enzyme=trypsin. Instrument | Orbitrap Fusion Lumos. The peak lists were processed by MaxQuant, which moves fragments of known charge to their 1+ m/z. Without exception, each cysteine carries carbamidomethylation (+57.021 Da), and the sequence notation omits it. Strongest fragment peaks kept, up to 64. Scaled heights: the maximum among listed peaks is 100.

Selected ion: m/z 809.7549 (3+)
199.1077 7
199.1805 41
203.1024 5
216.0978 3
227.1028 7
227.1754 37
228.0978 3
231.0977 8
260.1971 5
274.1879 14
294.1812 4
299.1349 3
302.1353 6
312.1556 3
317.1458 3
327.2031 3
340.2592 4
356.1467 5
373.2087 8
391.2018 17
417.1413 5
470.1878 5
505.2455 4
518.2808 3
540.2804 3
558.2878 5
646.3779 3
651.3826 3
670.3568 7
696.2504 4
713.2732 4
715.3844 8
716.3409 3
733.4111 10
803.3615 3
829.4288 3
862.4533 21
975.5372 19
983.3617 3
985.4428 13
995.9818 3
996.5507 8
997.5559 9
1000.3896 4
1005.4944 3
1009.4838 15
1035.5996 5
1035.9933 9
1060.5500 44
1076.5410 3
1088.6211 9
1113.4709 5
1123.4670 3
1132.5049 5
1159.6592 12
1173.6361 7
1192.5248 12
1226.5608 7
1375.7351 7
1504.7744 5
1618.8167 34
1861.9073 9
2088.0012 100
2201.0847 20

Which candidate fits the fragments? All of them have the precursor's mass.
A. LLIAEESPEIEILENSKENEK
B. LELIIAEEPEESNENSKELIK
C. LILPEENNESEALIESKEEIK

Answer: C, LILPEENNESEALIESKEEIK.

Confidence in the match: 99%
Peak identities: 2088.00 = y18, 199.18 = a2, 227.18 = b2, 1618.82 = y14, 862.45 = y7, 2201.08 = y19, 975.54 = y8, 1159.66 = y10, 733.41 = y6, 1088.62 = y9, 1035.99 = y18-NH3++, 1861.91 = y16, 1375.74 = y12, 227.10 = int(PE), 199.11 = int(PE-CO), 470.19 = int(PEEN), 260.20 = y2, 356.15 = int(PEE), 1504.77 = y13, 340.26 = b3, 713.27 = int(PEENNE), 646.38 = y5, 995.98 = y17++, 518.28 = y4